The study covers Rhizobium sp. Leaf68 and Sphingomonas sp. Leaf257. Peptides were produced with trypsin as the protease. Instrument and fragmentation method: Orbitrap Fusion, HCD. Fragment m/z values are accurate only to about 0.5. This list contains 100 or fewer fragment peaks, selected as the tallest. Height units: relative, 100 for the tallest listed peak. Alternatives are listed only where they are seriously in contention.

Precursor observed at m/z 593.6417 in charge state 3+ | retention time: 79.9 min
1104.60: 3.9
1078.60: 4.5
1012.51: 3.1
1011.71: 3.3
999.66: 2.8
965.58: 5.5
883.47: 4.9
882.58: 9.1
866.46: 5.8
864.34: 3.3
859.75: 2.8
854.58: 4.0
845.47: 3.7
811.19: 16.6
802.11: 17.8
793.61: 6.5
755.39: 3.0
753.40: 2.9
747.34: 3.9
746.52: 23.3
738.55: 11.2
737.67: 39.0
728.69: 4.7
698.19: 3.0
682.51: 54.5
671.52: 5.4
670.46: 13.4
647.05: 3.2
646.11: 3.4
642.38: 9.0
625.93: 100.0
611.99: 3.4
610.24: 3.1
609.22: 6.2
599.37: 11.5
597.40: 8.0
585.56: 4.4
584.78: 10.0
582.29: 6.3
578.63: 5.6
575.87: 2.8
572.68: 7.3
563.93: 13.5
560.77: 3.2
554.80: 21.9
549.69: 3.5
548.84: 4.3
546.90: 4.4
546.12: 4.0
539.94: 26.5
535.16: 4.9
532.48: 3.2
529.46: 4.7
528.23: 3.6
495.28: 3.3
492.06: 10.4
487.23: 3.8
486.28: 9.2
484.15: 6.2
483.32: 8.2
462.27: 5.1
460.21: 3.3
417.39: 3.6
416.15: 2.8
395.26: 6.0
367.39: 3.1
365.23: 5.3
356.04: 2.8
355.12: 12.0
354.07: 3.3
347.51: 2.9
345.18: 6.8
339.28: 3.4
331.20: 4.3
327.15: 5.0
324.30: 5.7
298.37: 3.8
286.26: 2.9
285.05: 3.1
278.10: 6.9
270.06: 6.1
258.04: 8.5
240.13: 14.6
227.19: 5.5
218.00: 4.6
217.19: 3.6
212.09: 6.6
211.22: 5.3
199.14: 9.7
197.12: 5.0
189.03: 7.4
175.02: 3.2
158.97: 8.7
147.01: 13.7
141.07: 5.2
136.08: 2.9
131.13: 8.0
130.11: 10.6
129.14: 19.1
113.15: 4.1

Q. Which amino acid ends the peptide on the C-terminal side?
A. Lysine [K].

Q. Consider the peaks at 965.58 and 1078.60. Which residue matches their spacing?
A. Observed difference: 113.02. Matching residue: leucine or isoleucine (L/I). Residue mass: 113.08.

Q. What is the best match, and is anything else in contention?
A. ASEQLGDISRLPFSMK [almost certain, 99%]

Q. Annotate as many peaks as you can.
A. 147.01 y1 +K | 278.10 y2 +M | 365.23 y3 +S | 609.22 y5 +PF | 965.58 y8 +SRL | 483.32 y8²⁺ | 1078.60 y9 +I | 539.94 y9²⁺ | 597.40 y10²⁺ +D | 625.93 y11²⁺ +G | 682.51 y12²⁺ +L | 746.52 y13²⁺ +Q | 811.19 y14²⁺ +E | 158.97 b2 +AS | 416.15 b4 +EQ | 129.14 y1-H2O | 737.67 y13-H2O²⁺ | 802.11 y14-H2O²⁺ | 141.07 b2-H2O | 610.24 y5 isotope

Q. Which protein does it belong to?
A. Aconitate hydratase (acnA, A0A7Y7QSP6, Sphingomonas sanguinis), residues 30 to 45 (shared; other genes: 3).

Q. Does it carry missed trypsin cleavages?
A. Missed after R10; count 1.